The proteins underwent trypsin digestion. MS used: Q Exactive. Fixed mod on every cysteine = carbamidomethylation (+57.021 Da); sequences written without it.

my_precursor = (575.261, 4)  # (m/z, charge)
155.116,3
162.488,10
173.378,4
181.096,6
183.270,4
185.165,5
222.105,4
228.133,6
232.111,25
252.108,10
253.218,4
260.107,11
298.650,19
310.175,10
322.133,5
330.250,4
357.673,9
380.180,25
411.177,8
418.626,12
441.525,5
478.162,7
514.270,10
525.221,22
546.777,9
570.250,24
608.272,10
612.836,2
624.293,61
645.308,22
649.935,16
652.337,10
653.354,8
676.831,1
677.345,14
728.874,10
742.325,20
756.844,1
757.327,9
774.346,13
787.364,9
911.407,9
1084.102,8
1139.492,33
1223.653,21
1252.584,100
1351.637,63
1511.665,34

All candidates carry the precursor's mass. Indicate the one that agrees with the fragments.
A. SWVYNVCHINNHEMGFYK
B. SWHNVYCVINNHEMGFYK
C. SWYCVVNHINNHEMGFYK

B

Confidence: near certain
Peak labels: 228.133 (internal IN) | 232.111 (internal CV-CO) | 252.108 (internal HN) | 260.107 (internal CV) | 310.175 (y2) | 411.177 (b3) | 514.270 (y4) | 525.221 (b4) | 570.250 (y9^2+) | 624.293 (b5) | 645.308 (y5) | 757.327 (y6-NH3) | 774.346 (y6) | 787.364 (b6) | 911.407 (y7) | 1139.492 (y9) | 1252.584 (y10) | 1351.637 (y11) | 1511.665 (y12)